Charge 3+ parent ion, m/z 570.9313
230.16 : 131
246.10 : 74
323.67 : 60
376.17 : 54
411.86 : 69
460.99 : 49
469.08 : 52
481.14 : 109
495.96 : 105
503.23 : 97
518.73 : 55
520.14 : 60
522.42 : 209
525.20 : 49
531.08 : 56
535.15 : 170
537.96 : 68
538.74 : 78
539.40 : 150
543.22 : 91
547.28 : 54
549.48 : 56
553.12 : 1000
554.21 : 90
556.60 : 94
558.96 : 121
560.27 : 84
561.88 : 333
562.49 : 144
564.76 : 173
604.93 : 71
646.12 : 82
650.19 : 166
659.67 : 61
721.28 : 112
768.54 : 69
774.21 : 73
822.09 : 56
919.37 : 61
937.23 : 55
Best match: (tmt)-DTEAQDTAM(ox)EQAR
Probability: 99%
Next best: nothing close
Modified residues: a TMT 6/10/11-plex tag on the N-terminus and oxidation on M9
Mass error: -0.5 ppm
Share of listed intensity explained: 32%
Cleavages seen: 7 of 12
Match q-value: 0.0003
Species: Homo sapiens
Stretches of unproven order: D1-A4, E10-Q11, A12-R13
Assigned peaks:
ion	m/z
b8-H2O++	522.42
precursor-H2O+++	564.76
y5+	650.19
y6+	721.28
b7++	495.96
y4+	503.23
b4+	646.12
y2+	246.10
b5+	774.21
b9++	604.93
y7++	411.86
y8-H2O+	919.37
b8++	531.08
y8+	937.23
a3+	547.28
y8++	469.08

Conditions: Species of origin: Homo sapiens. The proteins had been digested by trypsin. Fragment ions were generated by CID. Fragments were measured at unit resolution, so match them within 0.5 m/z.